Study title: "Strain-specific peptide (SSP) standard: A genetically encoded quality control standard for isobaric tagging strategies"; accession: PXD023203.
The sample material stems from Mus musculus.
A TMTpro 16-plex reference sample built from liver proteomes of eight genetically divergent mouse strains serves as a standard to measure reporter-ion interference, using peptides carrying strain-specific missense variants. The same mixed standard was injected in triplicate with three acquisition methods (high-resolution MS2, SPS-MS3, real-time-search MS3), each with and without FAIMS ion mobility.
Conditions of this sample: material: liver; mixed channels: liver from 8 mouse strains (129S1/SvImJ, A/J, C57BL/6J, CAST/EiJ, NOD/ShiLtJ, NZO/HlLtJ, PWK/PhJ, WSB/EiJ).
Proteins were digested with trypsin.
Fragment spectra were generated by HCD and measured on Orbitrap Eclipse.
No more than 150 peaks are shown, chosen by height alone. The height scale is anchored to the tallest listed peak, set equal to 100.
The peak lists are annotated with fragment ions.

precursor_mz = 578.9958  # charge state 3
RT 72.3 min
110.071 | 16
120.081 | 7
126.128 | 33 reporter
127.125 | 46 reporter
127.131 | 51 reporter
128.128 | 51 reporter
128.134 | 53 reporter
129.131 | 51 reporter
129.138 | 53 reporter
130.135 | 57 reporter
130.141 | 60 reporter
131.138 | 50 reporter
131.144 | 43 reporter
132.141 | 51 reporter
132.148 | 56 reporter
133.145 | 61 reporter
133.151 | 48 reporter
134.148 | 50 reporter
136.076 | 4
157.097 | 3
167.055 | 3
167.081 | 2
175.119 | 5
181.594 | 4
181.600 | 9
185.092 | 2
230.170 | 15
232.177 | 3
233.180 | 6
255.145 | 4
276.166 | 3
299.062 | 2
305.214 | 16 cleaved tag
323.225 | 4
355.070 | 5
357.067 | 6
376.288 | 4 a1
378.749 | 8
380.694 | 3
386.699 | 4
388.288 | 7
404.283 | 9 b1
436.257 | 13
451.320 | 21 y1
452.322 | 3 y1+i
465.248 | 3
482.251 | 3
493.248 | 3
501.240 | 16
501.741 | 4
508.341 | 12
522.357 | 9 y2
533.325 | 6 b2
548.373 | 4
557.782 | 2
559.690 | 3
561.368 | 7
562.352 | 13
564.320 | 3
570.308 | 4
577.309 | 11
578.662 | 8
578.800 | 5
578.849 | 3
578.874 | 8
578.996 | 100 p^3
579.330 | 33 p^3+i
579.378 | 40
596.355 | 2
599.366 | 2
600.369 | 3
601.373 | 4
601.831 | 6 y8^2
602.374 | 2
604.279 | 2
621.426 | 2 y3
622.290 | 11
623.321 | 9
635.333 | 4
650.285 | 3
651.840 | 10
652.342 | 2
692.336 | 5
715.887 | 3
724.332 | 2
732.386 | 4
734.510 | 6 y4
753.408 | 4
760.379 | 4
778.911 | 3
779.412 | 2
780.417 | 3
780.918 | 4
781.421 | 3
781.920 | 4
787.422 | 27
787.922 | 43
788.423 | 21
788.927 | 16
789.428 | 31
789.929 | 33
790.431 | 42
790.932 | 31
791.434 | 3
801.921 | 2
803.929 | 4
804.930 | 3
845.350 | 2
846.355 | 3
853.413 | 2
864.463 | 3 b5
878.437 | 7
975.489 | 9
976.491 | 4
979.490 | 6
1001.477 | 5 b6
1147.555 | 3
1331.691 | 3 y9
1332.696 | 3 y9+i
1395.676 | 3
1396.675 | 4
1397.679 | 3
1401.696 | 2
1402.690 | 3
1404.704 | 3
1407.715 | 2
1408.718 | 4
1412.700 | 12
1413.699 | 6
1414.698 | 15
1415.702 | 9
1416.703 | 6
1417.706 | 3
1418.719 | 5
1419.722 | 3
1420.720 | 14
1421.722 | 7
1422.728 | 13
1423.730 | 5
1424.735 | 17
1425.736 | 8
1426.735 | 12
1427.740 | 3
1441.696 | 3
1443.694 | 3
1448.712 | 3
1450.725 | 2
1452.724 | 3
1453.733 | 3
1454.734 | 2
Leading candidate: (+304.21)-VETTEDLVAK(+304.21) with a sodium ion in place of a proton (+21.982 Da); the site is not settled (tentative)
Precursor neutral mass: 1733.966 Da